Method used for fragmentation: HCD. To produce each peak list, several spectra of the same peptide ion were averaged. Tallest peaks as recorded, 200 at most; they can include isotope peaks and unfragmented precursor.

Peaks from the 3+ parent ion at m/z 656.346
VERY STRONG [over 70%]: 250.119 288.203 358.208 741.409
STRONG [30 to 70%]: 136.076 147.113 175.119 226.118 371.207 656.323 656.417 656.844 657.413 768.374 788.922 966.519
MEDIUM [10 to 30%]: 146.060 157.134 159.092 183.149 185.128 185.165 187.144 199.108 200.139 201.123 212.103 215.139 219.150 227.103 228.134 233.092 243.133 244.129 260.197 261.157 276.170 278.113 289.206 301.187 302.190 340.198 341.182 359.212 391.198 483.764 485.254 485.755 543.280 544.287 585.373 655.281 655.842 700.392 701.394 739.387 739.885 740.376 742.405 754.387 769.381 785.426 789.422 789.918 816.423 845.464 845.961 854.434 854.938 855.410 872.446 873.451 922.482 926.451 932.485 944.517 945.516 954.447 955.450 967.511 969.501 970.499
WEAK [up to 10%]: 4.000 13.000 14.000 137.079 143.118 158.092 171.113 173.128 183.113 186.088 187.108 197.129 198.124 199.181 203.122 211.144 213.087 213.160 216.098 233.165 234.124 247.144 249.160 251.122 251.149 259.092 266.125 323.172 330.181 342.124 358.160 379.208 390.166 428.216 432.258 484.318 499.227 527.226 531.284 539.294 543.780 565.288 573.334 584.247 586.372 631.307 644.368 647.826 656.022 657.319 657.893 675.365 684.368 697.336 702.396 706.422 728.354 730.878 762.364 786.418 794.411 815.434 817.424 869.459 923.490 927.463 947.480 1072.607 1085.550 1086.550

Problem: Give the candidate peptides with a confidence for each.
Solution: NYLVEEFKKDQGIDLR
Confidence in the match: high

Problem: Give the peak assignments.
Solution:
ion	m/z
imm Y	136.076
imm Y iso1	137.079
y1-NH3	158.092
y1	175.119
a2	250.119
a2 iso1	251.122
b2	278.113
y2	288.203
y2 iso1	289.206
VEE internal	358.160
b3	391.198
y5	573.334
y6-NH3	684.368
y6	701.394
y6 iso1	702.396
y12-NH3++	730.878
y12++	739.387
y12++ iso1	739.885
y12++ iso2	740.376
y13++	788.922
y13++ iso1	789.422
y13++ iso2	789.918
y7	816.423
y7 iso1	817.424
y14++	845.464
y14++ iso1	845.961
y8	944.517
y8 iso1	945.516
y9	1072.607

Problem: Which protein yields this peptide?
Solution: Chaperone protein DnaK (dnaK, P0A6Y8), residues 238 to 253.

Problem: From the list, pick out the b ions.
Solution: b2 and b3.

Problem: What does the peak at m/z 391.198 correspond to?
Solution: m/z 391.198 corresponds to b3, i.e. the first 3 residues (NYL), charge 1+.

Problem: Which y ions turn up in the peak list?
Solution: y1, y2, y5, y6, y7, y8, y9, y12, y13 and y14.